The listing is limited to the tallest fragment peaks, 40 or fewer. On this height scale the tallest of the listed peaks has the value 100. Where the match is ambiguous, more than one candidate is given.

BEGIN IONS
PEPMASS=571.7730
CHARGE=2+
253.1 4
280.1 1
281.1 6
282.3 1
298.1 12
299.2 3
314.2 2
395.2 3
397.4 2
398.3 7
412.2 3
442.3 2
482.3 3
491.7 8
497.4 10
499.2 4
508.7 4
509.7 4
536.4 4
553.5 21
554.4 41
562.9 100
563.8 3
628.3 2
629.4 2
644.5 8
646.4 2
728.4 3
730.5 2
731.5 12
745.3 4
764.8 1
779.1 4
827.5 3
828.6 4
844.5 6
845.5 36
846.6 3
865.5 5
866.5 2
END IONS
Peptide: C(cam)HNSFVVNR(+10), probability 0.99
Modifications: carbamidomethylation on C1 and a heavy SILAC label on R9 | Formula: C41[13C]6H73N13[15N]4O14S | Calculated monoisotopic mass: 1141.5326 Da | Precursor mass error: -1.0 ppm | Explained intensity: 64% | Cleavages seen: 6 of 8 | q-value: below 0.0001 | Measured neutral mass: 1141.531 Da
Annotation: [(280.1, "b2-18"), (298.1, "b2"), (299.2, "y2"), (395.2, "b3-17"), (398.3, "y3"), (412.2, "b3"), (497.4, "y4"), (499.2, "b4"), (562.9, "parent-18^2+"), (628.3, "b5-18"), (644.5, "y5"), (646.4, "b5"), (728.4, "b6-17"), (731.5, "y6"), (745.3, "b6"), (828.6, "y7-17"), (844.5, "b7"), (845.5, "y7"), (846.6, "y7 isotope")]

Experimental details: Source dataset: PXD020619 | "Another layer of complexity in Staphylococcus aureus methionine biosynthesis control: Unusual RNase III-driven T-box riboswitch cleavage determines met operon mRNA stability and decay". The sample was sourced from Staphylococcus aureus subsp. aureus str. Newman. Experimental condition: strain: Newman; material: cells; medium: chemically defined medium without methionine; treatment: methionine addition after methionine deprivation; dose: 10 mM methionine. Enzymatic digestion was performed using trypsin. Fragment m/z values are accurate only to about 0.5.